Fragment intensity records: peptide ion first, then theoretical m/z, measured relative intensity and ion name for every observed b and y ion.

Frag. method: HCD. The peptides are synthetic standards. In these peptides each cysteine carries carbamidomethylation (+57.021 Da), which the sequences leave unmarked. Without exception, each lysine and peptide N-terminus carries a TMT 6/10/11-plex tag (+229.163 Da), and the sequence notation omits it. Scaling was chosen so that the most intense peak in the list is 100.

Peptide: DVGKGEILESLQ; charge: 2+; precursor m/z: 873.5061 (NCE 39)
[147.08,25%] = y1
[260.16,6%] = y2
[345.20,29%] = b1
[444.27,8%] = b2
[501.29,4%] = b3
[522.81,100%] = b6(2+)
[579.35,50%] = b7(2+)
[635.89,42%] = b8(2+)
[700.41,63%] = b9(2+)
[701.41,4%] = y11(2+)
[743.93,33%] = b10(2+)
[800.47,4%] = b11(2+)
[858.54,3%] = b4
[888.47,4%] = y8
[915.57,2%] = b5
[1044.61,11%] = b6
[1157.69,4%] = b7
[1270.78,3%] = b8
[1302.75,1%] = y10
[1399.82,2%] = b9
[1401.82,1%] = y11
[1486.85,1%] = b10

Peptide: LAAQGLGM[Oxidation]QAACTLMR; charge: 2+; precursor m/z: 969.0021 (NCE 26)
[175.12,42%] = y1
[343.25,84%] = b1
[414.29,65%] = b2
[485.33,60%] = b3
[613.39,100%] = b4
[670.41,23%] = b5
[751.36,37%] = y6
[783.49,83%] = b6
[822.40,23%] = y7
[840.51,28%] = b7
[950.45,43%] = y8
[987.55,29%] = b8
[1115.61,18%] = b9
[1154.51,60%] = y10
[1186.65,23%] = b10
[1257.68,21%] = b11
[1324.62,72%] = y12
[1452.68,40%] = y13
[1523.71,41%] = y14
[1594.75,71%] = y15
[1762.89,24%] = b15

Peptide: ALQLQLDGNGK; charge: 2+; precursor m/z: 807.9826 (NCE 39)
[301.21,77%] = b1
[376.28,15%] = y1
[414.29,57%] = b2
[433.30,25%] = y2
[542.35,91%] = b3
[547.34,10%] = y3
[604.36,100%] = y4
[655.43,42%] = b4
[719.39,36%] = y5
[783.49,44%] = b5
[832.47,33%] = y6
[896.58,12%] = b6
[960.53,20%] = y7
[1011.60,36%] = b7
[1068.63,5%] = b8
[1073.62,22%] = y8
[1182.67,6%] = b9
[1201.67,9%] = y9
[1239.69,3%] = b10
[1314.76,9%] = y10